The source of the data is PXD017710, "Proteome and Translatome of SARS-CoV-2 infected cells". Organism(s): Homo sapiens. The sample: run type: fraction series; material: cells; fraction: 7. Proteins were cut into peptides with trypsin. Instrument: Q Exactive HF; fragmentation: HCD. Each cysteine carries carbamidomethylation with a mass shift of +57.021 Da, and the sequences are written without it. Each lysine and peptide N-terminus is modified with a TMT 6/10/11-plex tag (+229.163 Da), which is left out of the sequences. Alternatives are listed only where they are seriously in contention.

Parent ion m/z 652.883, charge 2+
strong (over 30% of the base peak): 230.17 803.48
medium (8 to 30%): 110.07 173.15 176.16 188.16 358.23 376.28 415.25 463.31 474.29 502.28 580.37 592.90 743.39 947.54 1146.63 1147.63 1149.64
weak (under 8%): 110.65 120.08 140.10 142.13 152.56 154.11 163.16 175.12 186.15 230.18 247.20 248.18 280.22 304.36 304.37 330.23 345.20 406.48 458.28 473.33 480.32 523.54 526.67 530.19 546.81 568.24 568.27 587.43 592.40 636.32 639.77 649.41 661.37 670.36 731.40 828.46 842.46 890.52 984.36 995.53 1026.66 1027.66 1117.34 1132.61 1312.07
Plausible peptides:
1. QGSPGSVSK 0.99
Molecular formula: C50[13C]8H99N13[15N]2O18
Theoretical neutral mass: 1303.7502 Da
Bonds covered: 7 of 8
Protein match: Insulin-like growth factor 2 mRNA-binding protein 3 (IGF2BP3, O00425)
Species: Homo sapiens
Residues whose order the peaks leave open: P4-G5
Interpreted peaks:
230.17,whole tag
330.23,a1
358.23,b1
376.28,y1
415.25,b2
463.31,y2
474.29,a3
502.28,b3
649.41,y4
743.39,b6
803.48,y6
842.46,b7
890.52,y7
947.54,y8